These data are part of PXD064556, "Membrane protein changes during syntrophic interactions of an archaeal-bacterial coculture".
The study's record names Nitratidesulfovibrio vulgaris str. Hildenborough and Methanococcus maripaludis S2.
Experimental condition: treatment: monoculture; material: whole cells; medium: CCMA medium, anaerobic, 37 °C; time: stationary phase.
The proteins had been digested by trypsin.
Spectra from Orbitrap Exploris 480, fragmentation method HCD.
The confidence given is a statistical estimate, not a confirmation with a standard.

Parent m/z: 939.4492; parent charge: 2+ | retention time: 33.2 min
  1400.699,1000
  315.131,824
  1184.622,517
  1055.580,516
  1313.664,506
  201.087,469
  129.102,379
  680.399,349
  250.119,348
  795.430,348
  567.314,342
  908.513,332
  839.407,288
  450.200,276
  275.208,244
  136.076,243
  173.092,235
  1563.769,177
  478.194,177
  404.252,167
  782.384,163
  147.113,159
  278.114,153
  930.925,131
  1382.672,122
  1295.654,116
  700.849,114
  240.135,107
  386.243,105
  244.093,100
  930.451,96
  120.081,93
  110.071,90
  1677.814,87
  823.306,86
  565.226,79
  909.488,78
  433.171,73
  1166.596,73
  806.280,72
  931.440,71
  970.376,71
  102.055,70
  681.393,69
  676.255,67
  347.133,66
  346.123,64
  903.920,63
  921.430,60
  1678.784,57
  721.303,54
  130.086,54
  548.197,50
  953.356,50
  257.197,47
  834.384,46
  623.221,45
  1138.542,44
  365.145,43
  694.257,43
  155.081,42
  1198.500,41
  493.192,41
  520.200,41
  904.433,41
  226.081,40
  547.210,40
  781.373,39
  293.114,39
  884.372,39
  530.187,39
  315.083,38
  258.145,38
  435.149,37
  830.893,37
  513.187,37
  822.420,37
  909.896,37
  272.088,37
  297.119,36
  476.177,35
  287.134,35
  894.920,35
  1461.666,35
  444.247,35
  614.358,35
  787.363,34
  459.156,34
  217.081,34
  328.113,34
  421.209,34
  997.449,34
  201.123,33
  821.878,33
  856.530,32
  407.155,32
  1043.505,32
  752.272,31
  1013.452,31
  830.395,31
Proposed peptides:
1) AENYSEEFLDLYEKK, 99%
Molecular formula: C85H124N18O30
Calculated monoisotopic mass: 1876.8731 Da
Precursor mass error: +5.7 ppm
Share of listed intensity explained: 85%
Backbone bonds with an ion: 14 of 14
Organism: Methanococcus maripaludis
Explained peaks:
1400.699 y11
315.131 b3
1184.622 y9
1055.580 y8
1313.664 y10
201.087 b2
129.102 y1-18
680.399 y5
250.119 internal-NY-28
795.430 y6
567.314 y4
908.513 y7
839.407 y13^2
450.200 a4
275.208 y2
136.076 Imm-Y
173.092 a2
1563.769 y12
478.194 b4
404.252 y3
782.384 y12^2
147.113 y1
278.114 internal-NY
930.925 parent-17^2
1295.654 y10-18
700.849 y11^2
240.135 internal-EK-18
386.243 y3-18
244.093 internal-EN
120.081 Imm-F
1677.814 y13
823.306 b7
565.226 b5
806.280 b7-17
970.376 b8
102.055 Imm-E
676.255 b6-18
347.133 internal-NYS-18
346.123 internal-SEE
903.920 y14^2
130.086 y1-17
548.197 b5-17
953.356 b8-17
257.197 y2-18
365.145 internal-NYS
1198.500 b10
493.192 internal-SEEF
226.081 internal-EN-18
547.210 b5-18
293.114 internal-YE
258.145 internal-EK
830.893 y13-17^2
297.119 b3-18
287.134 a3
894.920 y14-18^2
217.081 internal-SE
328.113 internal-SEE-18
421.209 internal-YEK
407.155 internal-ENY
830.395 y13-18^2